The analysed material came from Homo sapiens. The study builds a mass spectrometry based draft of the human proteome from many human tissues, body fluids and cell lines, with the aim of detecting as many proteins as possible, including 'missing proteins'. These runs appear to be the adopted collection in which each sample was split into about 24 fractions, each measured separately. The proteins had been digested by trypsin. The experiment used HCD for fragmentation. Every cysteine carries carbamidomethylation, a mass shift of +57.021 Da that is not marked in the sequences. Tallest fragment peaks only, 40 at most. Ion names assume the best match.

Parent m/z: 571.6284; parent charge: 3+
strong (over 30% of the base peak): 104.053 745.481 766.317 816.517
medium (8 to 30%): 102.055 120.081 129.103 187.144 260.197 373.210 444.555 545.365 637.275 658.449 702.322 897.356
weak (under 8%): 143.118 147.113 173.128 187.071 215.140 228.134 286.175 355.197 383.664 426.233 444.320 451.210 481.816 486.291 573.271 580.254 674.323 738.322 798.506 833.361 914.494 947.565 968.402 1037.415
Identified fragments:
147.11,y1+ +K
260.20,y2+ +L
187.14,y3++ +I
444.32,y4+ +A
545.37,y5+ +T
658.45,y6+ +L
745.48,y7+ +S
816.52,y8+ +A
947.57,y9+ +M
451.21,b3+ +RM[Oxidation]F
580.25,b4+ +E
637.28,b5+ +G
766.32,b6+ +E
383.66,b6++
897.36,b7+ +M
968.40,b8+ +A
129.10,y1-H2O+
798.51,y8-H2O+
702.32,b6-CH4SO+
833.36,b7-CH4SO+
1037.42,b9-H2O+
738.32,a6+
187.07,int. EG
215.14,int. LT
286.18,int. LTA
373.21,int. ASLT
102.06,Imm-E
104.05,Imm-M
120.08,Imm-F
Peptide: RM[Oxidation]FEGEMASLTAILK
Confidence: 0.99
Mods: oxidation on M2 | Formula: C74H125N19O23S2 | Precursor error: -0.2 ppm | Share of listed intensity explained: 84% | Taxon: Homo sapiens | Observed mass: 1711.863 Da | Order not shown by the fragments: R1-F3